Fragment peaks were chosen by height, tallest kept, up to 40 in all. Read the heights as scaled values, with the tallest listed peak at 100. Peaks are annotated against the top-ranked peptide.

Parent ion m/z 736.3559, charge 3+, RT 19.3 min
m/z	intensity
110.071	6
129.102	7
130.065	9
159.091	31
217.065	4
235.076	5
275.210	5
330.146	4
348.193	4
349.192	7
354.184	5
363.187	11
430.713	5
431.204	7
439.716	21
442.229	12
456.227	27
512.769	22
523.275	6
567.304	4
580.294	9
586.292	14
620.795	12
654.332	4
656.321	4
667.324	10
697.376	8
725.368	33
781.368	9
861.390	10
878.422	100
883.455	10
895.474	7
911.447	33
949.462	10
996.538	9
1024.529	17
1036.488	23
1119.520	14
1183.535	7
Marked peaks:
523.275 → y4
580.294 → y5 +G
667.324 → y6 +S
781.368 → y7 +N
878.422 → y8 +P
439.716 → y8(2+)
949.462 → y9 +A
1036.488 → y10 +S
1183.535 → y11 +M[+15.9949]
567.304 → b5
654.332 → b6 +S
725.368 → b7 +A
363.187 → b7(2+)
911.447 → b8 +W
456.227 → b8(2+)
1024.529 → b9 +L
512.769 → b9(2+)
586.292 → b10(2+) +M[+15.9949]
861.390 → y8-NH3
430.713 → y8-H2O(2+)
431.204 → y8-NH3(2+)
354.184 → b7-H2O(2+)
620.795 → b11-H2O(2+)
656.321 → b12-H2O(2+)
697.376 → a7
883.455 → a8
996.538 → a9
217.065 → internal-M[+15.9949]S-H2O
235.076 → internal-M[+15.9949]S
110.071 → H immonium
159.091 → W immonium
Leading candidate: TRHTASAWLM[+15.9949]SAPNSGPHNR
Est. probability: 99%
Not ruled out: none
PTMs: oxidation on M10; Theoretical neutral mass: 2206.0450 Da; Precursor mass error: +0.4 ppm; Bond coverage: 12 of 19; Protein match: N-acetylmuramoyl-L-alanine amidase (PGLYRP2, Q96PD5); Protein's organism: Homo sapiens; Residues the ladder does not order: T1-A5, P17-R20

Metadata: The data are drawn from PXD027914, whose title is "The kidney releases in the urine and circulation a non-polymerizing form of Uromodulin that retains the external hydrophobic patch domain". Source species: Homo sapiens. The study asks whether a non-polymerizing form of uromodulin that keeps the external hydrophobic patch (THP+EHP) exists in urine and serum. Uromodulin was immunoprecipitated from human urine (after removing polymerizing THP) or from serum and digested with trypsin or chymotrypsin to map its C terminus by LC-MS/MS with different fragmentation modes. Sample conditions: material: urine; method: Orbitrap Exploris 480, FAIMS 3 compensation voltages, 180 min gradient. Protease for the digest: trypsin. Fragment ions were generated by HCD.